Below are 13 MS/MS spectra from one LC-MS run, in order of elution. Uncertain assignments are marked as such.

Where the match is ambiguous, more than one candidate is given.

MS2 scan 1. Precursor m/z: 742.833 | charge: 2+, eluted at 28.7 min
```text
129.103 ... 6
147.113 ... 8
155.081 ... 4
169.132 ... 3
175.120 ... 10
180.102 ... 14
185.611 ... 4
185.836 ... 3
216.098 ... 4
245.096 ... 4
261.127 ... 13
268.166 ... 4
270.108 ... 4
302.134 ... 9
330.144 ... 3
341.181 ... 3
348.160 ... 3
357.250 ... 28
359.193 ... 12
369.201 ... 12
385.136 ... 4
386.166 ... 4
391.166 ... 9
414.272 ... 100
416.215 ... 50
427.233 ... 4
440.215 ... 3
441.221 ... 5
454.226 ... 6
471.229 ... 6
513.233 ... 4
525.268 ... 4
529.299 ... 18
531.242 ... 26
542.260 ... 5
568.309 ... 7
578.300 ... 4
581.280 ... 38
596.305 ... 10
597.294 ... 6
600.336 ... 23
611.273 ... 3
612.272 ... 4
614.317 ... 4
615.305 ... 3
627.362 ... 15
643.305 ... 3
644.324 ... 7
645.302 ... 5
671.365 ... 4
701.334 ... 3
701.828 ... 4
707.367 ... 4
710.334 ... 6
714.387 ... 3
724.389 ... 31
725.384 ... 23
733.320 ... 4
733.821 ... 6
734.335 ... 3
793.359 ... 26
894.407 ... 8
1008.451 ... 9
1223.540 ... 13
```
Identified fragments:
y1 175.120
y3 369.201
y5 581.280
y7 793.359
y8 894.407
y9 1008.451
y11 1223.540
y11++ 612.272
b2 261.127
b3 348.160
prec-CH4SO++ 710.334
prec-NH3++ 733.821
int(PDG) 270.108
int(SQN) 330.144
int(DPDG) 385.136
Top hit: LM[Oxidation]SQNTPDPDGHR as its M+1 isotope (prob. 0.99)

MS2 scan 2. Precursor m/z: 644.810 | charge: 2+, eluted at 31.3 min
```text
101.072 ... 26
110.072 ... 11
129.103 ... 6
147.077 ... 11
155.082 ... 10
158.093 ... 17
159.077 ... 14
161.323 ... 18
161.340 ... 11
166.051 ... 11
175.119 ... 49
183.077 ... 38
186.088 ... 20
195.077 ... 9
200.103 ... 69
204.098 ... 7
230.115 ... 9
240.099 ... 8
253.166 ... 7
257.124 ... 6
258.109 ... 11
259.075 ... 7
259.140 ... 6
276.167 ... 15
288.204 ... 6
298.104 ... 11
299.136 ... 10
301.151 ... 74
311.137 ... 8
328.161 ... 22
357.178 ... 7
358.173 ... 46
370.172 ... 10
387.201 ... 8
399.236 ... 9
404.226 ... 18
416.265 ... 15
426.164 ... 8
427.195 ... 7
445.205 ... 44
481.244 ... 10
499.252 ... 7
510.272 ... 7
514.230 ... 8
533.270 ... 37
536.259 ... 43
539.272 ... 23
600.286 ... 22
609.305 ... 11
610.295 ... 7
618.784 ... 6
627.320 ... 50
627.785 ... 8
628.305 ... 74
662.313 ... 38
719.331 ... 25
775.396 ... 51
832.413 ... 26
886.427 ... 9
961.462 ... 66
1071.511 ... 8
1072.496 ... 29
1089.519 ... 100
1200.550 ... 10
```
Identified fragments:
y1 175.119
y2 276.167
y3 404.226
y4 533.270
y5 662.313
y6 775.396
y7 961.462
y8 1089.519
b2 200.103
b3 328.161
b4 514.230
y1-NH3 158.093
y2-NH3 259.140
y3-NH3 387.201
y8-H2O 1071.511
y8-NH3 1072.496
y8-H2O++ 536.259
y9-NH3 1200.550
y9-H2O++ 600.286
b2-NH3 183.077
b3-NH3 311.137
b5-H2O 609.305
int(QT) 230.115
int(EQ-H2O) 240.099
int(QQ) 257.124
int(EQ) 258.109
Imm-Q 101.072
Top hit: AQQE[Carbamidomethyl]LEEQTR (prob. 0.75)

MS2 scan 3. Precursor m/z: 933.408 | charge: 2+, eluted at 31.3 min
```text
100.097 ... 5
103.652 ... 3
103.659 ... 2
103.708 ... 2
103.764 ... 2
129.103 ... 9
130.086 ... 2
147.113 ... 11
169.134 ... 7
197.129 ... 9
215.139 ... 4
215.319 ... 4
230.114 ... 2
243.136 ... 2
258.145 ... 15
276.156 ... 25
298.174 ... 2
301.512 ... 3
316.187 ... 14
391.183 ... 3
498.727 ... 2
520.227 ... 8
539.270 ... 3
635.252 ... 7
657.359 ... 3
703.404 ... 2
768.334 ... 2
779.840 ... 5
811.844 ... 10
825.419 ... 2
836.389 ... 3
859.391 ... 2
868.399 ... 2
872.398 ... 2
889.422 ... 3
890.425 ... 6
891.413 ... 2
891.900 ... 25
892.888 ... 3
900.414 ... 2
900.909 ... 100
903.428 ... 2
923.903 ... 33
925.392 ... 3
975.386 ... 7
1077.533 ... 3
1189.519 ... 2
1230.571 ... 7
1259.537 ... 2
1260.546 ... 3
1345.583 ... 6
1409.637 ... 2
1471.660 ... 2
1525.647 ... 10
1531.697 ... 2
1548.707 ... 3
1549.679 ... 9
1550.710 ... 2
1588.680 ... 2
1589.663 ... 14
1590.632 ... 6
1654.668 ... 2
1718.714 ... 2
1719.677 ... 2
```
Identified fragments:
y1 147.113
y2 276.156
y3 391.183
y4 520.227
y5 635.252
y8 975.386
y11 1259.537
b2 243.136
b8 889.422
y1-H2O 129.103
y1-NH3 130.086
y2-H2O 258.145
b8-CH4SO 825.419
b8-NH3 872.398
b13-CH4SO 1409.637
a2 215.139
prec-NH3++ 923.903
b8 iso1 890.425
y11 iso1 1260.546
Top hit: ELSQM[Oxidation]AGRPQDDEDEK as its M+2 isotope (prob. 0.90); or ELSQM[Oxidation]AGRPQ[Deamidated]DDEDEK as its M+1 isotope (prob. 0.10)
The 1 Da shift has two readings: isotope or deamidation.

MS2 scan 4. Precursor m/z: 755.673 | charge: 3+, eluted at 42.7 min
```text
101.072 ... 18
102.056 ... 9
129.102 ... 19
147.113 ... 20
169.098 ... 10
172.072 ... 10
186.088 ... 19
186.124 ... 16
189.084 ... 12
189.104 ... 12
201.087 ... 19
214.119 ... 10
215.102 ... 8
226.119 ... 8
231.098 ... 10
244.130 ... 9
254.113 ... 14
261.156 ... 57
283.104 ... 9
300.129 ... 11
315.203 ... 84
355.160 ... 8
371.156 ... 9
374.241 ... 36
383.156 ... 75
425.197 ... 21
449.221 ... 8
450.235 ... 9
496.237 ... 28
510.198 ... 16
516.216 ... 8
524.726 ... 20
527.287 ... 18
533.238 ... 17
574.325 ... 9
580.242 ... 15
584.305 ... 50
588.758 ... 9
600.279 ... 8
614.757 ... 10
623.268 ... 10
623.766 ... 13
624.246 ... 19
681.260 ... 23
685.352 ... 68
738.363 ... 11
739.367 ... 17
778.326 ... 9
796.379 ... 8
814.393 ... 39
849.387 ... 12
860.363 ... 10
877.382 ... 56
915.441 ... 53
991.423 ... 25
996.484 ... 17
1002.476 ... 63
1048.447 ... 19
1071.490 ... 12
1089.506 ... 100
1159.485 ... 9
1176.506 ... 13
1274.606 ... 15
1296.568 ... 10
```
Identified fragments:
y1 147.113
y3 315.203
y5 527.287
y6 584.305
y7 685.352
y8 814.393
y9 915.441
y10 1002.476
y11 1089.506
b2 186.088
b6 624.246
b7 681.260
b9 877.382
b10 991.423
b11 1048.447
b11++ 524.726
b12 1176.506
b12++ 588.758
y1-H2O 129.102
y8-H2O 796.379
y9-H2O++ 449.221
y11-H2O 1071.490
y12-H2O++ 600.279
b9-NH3 860.363
b11-NH3++ 516.216
b12-NH3 1159.485
b12-NH3++ 580.242
b13-H2O++ 623.268
b13-NH3++ 623.766
a9 849.387
int(PA) 169.098
int(NG) 172.072
int(VN-CO) 186.124
int(VN) 214.119
int(TE) 231.098
int(NGQ) 300.129
int(TGPD) 371.156
Imm-Q 101.072
Imm-E 102.056
Top hit: ANGEHN[Deamidated]GPVNGQSSTETGPDPAK (prob. 0.45); or AN[Deamidated]GEHNGPVNGQSSTETGPDPAK (prob. 0.30)
The site of the modification is ambiguous.

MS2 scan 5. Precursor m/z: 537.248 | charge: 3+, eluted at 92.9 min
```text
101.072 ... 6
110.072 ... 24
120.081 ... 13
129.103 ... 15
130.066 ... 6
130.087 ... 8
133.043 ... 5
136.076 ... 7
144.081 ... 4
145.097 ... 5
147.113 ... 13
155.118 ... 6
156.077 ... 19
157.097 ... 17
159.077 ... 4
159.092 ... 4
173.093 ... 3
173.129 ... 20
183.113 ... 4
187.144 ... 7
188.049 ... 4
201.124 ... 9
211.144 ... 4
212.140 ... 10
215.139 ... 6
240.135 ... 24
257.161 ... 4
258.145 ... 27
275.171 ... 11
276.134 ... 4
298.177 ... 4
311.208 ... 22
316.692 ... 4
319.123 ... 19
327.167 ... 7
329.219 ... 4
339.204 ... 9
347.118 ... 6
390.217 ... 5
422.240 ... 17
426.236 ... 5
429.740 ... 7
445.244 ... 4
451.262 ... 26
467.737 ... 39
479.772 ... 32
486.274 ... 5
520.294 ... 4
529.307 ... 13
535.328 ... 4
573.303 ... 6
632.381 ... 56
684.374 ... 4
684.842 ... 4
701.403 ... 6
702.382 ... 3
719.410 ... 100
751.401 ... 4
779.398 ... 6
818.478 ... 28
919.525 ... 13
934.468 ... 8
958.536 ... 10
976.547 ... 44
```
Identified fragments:
y1 147.113
y2 275.171
y3 422.240
b2 201.124
b3 258.145
y1-H2O 129.103
y1-NH3 130.087
y2-H2O 257.161
b2-H2O 183.113
b3-H2O 240.135
a2 173.129
Imm-Q 101.072
Imm-F 120.081
Imm-C(cam) 133.043
Top hit: LSGQENAQC[Carbamidomethyl]AEFQK (prob. 0.40); or C[Carbamidomethyl]WTLDPGHRPSFH (prob. 0.20)
Another sequence also explains some of the peaks.

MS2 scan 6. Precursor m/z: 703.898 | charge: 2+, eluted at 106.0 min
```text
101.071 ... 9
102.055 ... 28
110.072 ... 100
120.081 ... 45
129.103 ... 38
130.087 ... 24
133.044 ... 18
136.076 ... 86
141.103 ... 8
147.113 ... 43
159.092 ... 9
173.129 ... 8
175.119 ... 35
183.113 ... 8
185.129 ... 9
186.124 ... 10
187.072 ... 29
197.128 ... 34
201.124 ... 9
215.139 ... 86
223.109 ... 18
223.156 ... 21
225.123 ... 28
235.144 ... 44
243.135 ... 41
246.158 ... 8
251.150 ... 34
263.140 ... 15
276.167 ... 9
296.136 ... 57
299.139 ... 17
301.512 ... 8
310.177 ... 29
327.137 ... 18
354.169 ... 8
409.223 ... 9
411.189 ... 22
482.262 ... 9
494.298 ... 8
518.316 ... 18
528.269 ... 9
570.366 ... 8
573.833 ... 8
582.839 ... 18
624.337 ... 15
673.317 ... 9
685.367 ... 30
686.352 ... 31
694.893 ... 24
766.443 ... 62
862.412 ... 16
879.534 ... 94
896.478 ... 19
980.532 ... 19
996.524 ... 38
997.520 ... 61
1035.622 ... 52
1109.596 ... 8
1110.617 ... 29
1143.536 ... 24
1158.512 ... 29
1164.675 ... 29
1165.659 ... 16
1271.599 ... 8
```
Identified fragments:
y1 147.113
y2 310.177
y4 494.298
y6 766.443
y7 879.534
y9 1035.622
y9++ 518.316
y10 1164.675
y10++ 582.839
b2 243.135
b5 528.269
y1-H2O 129.103
y1-NH3 130.087
y10-H2O++ 573.833
b2-H2O 225.123
b3-H2O 354.169
b4-H2O 411.189
b8-NH3 896.478
a1 102.055
a2 215.139
prec-H2O++ 694.893
int(IS-CO) 173.129
int(IS-H2O) 183.113
int(AI) 185.129
int(EG) 187.072
int(IS) 201.124
Imm-Y 136.076
Top hit: ELEGVISK[Carbamidomethyl]AIYK (prob. 0.75)

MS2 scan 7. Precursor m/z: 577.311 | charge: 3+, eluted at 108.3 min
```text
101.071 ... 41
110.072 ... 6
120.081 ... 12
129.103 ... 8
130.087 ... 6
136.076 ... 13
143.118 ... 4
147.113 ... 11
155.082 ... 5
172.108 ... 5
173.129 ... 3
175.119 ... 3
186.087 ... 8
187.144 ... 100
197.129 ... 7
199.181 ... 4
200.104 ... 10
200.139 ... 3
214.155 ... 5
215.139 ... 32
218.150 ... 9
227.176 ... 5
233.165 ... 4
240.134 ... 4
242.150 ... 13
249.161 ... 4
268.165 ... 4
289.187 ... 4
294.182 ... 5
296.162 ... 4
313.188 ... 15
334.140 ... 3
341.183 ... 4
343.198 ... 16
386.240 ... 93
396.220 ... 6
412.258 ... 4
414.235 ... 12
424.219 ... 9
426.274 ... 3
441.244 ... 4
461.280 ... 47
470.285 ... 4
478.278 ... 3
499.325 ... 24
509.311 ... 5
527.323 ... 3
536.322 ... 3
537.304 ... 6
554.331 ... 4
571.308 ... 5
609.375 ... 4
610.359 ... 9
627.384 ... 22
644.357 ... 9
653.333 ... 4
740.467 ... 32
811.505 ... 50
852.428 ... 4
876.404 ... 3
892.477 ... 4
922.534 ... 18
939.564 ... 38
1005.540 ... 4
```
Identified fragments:
y1 147.113
y2 294.182
y8 1005.540
y10++ 644.357
b2 242.150
y1-H2O 129.103
y1-NH3 130.087
b11-H2O++ 653.333
a1 101.071
a2 214.155
prec-H2O+++ 571.308
Imm-F 120.081
Top hit: QLSNPK[Carbamidomethyl]QEVQNIFK (prob. 0.35)

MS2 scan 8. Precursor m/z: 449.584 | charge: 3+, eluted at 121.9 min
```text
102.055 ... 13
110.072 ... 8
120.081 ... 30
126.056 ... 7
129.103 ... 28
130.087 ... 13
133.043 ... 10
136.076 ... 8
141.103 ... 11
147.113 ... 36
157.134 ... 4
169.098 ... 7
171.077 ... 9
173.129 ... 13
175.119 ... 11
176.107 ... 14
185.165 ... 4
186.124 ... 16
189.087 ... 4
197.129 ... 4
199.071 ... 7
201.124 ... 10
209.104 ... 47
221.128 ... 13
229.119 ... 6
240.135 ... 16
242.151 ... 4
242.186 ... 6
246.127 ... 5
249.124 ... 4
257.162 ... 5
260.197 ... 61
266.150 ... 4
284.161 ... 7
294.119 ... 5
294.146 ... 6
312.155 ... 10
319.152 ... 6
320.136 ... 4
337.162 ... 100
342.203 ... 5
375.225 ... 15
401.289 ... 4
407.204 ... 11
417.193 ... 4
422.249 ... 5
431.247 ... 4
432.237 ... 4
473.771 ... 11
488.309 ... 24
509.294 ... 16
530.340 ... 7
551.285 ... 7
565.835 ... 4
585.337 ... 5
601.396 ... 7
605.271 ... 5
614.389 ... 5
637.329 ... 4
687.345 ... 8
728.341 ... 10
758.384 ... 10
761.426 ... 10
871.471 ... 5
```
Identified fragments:
y1 147.113
y2 260.197
y3 375.225
y4 488.309
y5 601.396
y6 761.426
y7++ 473.771
y8++ 509.294
y9++ 565.835
y1-H2O 129.103
y1-NH3 130.087
y2-H2O 242.186
b2-H2O 199.071
b3-H2O 312.155
b6-H2O 728.341
a1 102.055
a2 189.087
int(ILD) 342.203
int(AK[Carbamidomethyl]C[Carbamidomethyl]) 417.193
Imm-C(cam) 133.043
Top hit: ESIAK[Carbamidomethyl]C[Carbamidomethyl]ILDLK (prob. 0.90)

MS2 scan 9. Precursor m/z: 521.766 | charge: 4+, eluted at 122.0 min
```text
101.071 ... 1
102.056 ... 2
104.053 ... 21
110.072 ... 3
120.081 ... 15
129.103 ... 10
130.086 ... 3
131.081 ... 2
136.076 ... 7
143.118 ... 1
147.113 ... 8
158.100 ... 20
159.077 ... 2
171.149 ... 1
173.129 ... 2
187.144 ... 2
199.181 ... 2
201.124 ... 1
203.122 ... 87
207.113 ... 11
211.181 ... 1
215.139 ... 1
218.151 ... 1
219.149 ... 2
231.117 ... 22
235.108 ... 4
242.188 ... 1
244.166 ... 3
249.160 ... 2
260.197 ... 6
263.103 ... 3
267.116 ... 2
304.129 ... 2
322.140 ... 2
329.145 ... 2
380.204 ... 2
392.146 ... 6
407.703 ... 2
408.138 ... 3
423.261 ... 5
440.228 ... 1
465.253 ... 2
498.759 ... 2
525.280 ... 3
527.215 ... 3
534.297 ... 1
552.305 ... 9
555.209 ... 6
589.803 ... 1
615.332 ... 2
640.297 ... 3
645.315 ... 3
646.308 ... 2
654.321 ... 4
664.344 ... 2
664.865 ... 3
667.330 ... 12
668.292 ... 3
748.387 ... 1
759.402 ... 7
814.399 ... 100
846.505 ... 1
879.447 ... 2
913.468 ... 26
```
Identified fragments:
y1 147.113
y2 218.151
y8 879.447
y8++ 440.228
y10++ 525.280
y11++ 589.803
y12++ 654.321
b2 159.077
b3 322.140
y1-H2O 129.103
y1-NH3 130.086
y2-NH3 201.124
y12-H2O++ 645.315
b3-H2O 304.129
b7-H2O 759.402
a2 131.081
Imm-Q 101.071
Imm-E 102.056
Imm-H 110.072
Imm-Y 136.076
Top hit: ASYIQTIEEGINTHTHAAK (prob. 0.90)

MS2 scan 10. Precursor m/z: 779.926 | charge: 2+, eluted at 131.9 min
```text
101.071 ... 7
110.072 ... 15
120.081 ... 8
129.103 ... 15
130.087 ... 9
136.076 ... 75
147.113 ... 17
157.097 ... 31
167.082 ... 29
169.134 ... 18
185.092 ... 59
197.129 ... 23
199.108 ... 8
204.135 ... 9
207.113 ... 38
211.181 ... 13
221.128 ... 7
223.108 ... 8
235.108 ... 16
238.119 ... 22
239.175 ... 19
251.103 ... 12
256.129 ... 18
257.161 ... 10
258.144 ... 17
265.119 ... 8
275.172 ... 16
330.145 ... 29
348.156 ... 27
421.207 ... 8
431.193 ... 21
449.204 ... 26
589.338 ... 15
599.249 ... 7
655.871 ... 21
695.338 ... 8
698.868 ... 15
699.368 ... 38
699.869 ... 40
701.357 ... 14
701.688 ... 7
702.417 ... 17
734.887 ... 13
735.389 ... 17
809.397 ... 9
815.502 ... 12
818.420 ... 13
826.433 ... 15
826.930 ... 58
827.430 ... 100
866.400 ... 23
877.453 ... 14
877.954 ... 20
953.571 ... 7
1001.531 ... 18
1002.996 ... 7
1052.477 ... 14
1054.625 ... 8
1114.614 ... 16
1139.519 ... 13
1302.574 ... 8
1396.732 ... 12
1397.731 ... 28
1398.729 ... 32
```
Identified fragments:
y1 147.113
y2 204.135
y10 1001.531
y11 1114.614
y13++ 655.871
y1-H2O 129.103
y1-NH3 130.087
a2 221.128
Imm-F 120.081
Top hit: FTPVINN[Deamidated]GSPTILGK (prob. 0.55); or FTPVIN[Deamidated]NGSPTILGK (prob. 0.15)
The site of the modification is ambiguous.

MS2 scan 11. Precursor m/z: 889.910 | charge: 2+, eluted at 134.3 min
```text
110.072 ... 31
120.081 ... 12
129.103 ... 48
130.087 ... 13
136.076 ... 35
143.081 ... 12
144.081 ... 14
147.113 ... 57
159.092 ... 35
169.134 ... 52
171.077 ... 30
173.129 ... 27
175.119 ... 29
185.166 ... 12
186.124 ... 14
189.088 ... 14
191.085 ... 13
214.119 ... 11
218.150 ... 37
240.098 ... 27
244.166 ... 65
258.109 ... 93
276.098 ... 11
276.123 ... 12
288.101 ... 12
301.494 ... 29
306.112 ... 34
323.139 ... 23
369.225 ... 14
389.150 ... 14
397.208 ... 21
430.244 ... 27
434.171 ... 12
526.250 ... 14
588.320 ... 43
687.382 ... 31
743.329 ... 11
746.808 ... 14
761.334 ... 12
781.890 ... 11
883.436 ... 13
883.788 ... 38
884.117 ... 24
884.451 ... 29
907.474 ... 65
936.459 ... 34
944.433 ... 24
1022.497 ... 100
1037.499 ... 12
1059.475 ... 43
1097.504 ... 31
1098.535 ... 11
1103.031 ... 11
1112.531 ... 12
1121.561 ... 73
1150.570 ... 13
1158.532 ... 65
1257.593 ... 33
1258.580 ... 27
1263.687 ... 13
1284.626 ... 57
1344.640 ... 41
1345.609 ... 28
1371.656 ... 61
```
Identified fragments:
y1 147.113
y2 244.166
y3 430.244
y5 588.320
y6 687.382
y8 907.474
y9 1022.497
y10 1121.561
y11 1284.626
y12 1371.656
b2 189.088
b3 276.123
y1-H2O 129.103
y1-NH3 130.087
y13-NH3++ 743.329
b2-H2O 171.077
b3-H2O 258.109
b4-H2O 389.150
int(SMS-H2O) 288.101
int(SMS) 306.112
Imm-Y 136.076
Imm-W 159.092
Top hit: STSMSYVDGYVGTWPK as its M+1 isotope (prob. 0.99)

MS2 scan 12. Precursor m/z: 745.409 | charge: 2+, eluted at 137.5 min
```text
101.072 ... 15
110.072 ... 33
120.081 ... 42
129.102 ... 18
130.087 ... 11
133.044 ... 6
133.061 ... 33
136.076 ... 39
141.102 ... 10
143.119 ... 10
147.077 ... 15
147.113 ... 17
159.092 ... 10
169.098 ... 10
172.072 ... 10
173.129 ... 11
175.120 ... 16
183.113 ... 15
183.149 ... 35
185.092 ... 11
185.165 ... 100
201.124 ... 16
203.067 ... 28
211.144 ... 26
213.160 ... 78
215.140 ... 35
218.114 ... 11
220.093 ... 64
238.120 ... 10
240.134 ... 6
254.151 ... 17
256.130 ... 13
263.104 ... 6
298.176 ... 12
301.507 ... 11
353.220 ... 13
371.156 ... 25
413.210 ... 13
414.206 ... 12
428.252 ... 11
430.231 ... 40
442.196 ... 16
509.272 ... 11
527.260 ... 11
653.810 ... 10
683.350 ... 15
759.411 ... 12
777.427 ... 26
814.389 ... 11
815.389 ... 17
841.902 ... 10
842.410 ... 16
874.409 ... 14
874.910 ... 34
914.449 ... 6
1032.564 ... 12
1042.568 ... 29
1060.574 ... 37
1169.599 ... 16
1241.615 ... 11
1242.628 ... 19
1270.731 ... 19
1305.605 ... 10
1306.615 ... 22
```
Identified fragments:
y1 133.061
y2 220.093
y4 430.231
b4 414.206
b7 777.427
b10 1060.574
b12 1270.731
y2-NH3 203.067
y4-NH3 413.210
b5-H2O 509.272
b7-H2O 759.411
b10-H2O 1042.568
a2 215.140
int(PIS) 298.176
Imm-H 110.072
Top hit: EIGNLLHPSVPISN (prob. 0.65)

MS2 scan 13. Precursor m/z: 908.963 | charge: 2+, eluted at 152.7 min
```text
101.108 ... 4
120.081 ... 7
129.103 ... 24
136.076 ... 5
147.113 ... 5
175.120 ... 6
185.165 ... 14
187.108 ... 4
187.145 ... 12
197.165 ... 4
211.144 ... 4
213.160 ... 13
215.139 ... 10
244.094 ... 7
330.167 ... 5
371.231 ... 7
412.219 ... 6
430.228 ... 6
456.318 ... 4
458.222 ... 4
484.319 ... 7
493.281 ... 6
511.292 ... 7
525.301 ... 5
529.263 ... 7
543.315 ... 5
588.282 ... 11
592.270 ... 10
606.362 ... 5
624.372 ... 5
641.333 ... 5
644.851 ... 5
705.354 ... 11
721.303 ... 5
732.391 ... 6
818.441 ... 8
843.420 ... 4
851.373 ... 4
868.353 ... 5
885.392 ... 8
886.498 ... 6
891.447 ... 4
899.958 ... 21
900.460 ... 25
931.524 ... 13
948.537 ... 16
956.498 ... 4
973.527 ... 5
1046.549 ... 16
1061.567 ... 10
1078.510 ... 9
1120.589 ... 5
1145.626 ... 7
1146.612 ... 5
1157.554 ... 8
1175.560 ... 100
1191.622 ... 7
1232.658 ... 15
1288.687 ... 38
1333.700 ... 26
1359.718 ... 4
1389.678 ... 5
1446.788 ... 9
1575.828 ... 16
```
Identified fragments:
y1 147.113
y7 721.303
y8 868.353
y10 1078.510
y11 1175.560
y11++ 588.282
y13 1389.678
b2 213.160
y1-H2O 129.103
y11-H2O 1157.554
y17-H2O++ 843.420
b6-H2O 511.292
b7-H2O 624.372
a2 185.165
prec-H2O++ 899.958
prec-NH3++ 900.460
int(PPLFAD) 641.333
Imm-K 101.108
Imm-F 120.081
Top hit: LVAGSTLPPLFADEDGSK (prob. 0.85)
Termini: one end was not made by the enzyme

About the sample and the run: A survey of the proteomes of about 100 taxonomically diverse organisms from all kingdoms of life (bacteria, archaea, protists, fungi, plants, animals), measured with one standardized workflow using a microstructured chromatography column. Eukaryotic digests were split into 8 high-pH reversed-phase fractions, while prokaryotes were measured as single runs. The data are used to compare proteome composition across species and to train peptide property prediction. Peptides were produced with trypsin as the protease. Precursors were fragmented using HCD; instrument: Q Exactive.